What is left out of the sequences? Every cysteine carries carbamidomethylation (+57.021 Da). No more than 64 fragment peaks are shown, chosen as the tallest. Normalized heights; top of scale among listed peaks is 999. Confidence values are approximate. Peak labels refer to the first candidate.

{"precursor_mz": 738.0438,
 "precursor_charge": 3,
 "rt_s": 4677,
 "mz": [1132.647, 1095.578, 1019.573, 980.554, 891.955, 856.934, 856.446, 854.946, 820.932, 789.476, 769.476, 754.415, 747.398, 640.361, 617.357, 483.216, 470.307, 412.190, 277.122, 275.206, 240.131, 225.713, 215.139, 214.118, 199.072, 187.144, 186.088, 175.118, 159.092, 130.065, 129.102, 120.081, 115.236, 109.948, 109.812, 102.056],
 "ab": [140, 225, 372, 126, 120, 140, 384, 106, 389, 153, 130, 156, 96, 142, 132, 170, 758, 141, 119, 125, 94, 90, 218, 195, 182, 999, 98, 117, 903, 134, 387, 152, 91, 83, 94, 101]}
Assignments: y2 at 275.206, y7 at 789.476, y9 at 1019.573, y10 at 1132.647, y11^2 at 617.357, y13^2 at 747.398, y14^2 at 820.932, y15^2 at 856.446, y16^2 at 891.955, y1-18 at 129.102, b2-18 at 199.072, b4-18 at 412.190, b5-18 at 483.216, a1 at 102.056, Imm-F at 120.081
Top hit: ESVNAAFEMTLTEGSKLEKK
Probability correct: 90%
Mods: none
Precursor error: +0.1 ppm
Backbone bonds with an ion: 9 of 19
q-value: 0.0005
Protein: Enoyl-CoA hydratase, mitochondrial (ECHS1, P30084)

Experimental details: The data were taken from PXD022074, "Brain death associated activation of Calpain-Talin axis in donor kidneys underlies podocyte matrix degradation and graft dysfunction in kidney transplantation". Species: Homo sapiens. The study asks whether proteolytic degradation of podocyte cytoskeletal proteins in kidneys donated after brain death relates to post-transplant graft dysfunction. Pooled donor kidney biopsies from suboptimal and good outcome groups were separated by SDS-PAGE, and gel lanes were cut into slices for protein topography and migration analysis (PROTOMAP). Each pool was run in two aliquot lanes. Conditions of this sample: run type: fraction series; material: kidney cortex biopsy, pooled; fraction: gel slice 18. Proteins were proteolysed with trypsin. Mass spectrometer used: Q Exactive HF.